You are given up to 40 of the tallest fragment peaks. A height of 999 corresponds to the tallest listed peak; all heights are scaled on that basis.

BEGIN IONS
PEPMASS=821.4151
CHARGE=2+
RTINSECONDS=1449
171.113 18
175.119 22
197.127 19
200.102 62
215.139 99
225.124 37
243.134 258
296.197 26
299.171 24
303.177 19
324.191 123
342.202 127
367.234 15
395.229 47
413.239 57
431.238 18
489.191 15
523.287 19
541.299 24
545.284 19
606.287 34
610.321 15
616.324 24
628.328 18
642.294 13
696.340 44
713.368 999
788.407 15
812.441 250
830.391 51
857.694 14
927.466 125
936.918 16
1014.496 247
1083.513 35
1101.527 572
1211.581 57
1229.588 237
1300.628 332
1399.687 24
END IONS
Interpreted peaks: [(175.12, "y1"), (303.18, "y2"), (431.24, "y3"), (545.28, "y4"), (616.32, "y5"), (713.37, "y6"), (812.44, "y7"), (927.47, "y8"), (1014.50, "y9"), (1101.53, "y10"), (1229.59, "y11"), (1300.63, "y12"), (1399.69, "y13"), (243.13, "b2"), (342.20, "b3"), (413.24, "b4"), (541.30, "b5"), (628.33, "b6"), (830.39, "b8"), (1211.58, "b12"), (696.34, "y6-NH3"), (1083.51, "y10-H2O"), (606.29, "y11-H2O++"), (642.29, "y12-NH3++"), (225.12, "b2-H2O"), (324.19, "b3-H2O"), (395.23, "b4-H2O"), (523.29, "b5-H2O"), (610.32, "b6-H2O"), (215.14, "a2"), (171.11, "int. VA"), (197.13, "int. VP"), (200.10, "int. AQ"), (299.17, "int. VAQ")]
Top candidate: ELVAQSSDVPANQQR
Confidence: 0.99
PTMs: none; Molecular formula: C67H112N22O26; Calculated monoisotopic mass: 1640.8118 Da; Backbone bonds with an ion: 13 of 14; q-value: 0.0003; Residues the ladder does not order: E1-L2

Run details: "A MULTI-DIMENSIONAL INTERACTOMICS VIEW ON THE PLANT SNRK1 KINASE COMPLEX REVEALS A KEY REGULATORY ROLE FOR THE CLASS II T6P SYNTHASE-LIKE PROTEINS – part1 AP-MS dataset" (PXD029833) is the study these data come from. Taxonomy: Arabidopsis thaliana. For digestion, trypsin was used.